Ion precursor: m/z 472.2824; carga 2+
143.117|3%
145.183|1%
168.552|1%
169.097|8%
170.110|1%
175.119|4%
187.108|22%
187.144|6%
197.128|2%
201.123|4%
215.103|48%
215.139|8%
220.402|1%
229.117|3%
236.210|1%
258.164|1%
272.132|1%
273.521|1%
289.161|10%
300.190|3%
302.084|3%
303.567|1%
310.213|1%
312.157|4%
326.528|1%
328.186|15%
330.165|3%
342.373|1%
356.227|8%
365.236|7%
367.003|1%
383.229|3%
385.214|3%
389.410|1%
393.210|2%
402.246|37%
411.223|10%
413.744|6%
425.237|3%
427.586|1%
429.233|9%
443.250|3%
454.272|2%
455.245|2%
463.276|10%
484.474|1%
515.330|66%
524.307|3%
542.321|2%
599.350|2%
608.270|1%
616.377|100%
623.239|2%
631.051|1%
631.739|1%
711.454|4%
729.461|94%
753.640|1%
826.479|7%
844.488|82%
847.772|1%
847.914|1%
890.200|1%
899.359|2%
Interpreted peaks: 175.119: y1+, 289.161: y2+, 402.246: y3+, 515.330: y4+, 616.377: y5+, 729.461: y6+, 365.236: y6++, 844.488: y7+, 215.103: b2+, 328.186: b3+, 429.233: b4+, 542.321: b5+, 272.132: y2-NH3+, 599.350: y5-NH3+, 711.454: y6-H2O+, 356.227: y6-H2O++, 826.479: y7-H2O+, 413.744: y7-H2O++, 411.223: b4-H2O+, 524.307: b5-H2O+, 187.108: a2+, 300.190: a3+, 463.276: prec-H2O++, 187.144: internal LT-CO, 197.128: internal LT-H2O, 201.123: internal DL-CO, 215.139: internal LT, 229.117: internal DL, 312.157: internal DLT-H2O, 330.165: internal DLT, 443.250: internal DLTL
Proposed peptide: VDLTLLNR
Certainty: 99%
PTMs: none
Formula: C41H74N12O13
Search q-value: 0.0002
Source protein: Pre-mRNA-splicing factor spp42 (spp42, O14187)
Taxon: Schizosaccharomyces pombe

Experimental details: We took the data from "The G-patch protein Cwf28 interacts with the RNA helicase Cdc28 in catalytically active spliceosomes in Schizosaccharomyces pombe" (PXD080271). Organism of origin: Schizosaccharomyces pombe. Conditions of this sample: strain: h- cwf28-TAP::KanMX4; genotype: Cwf28 C-terminally TAP-tagged; material: tandem affinity purification eluate from cells; treatment: bait: Cwf28-TAP; medium: YE + 5S, 32 °C; extract: tandem affinity purification, tryptic digest. Peptides were generated by digestion with trypsin. Instrument used: LTQ Orbitrap Elite. Fragmentation used: HCD.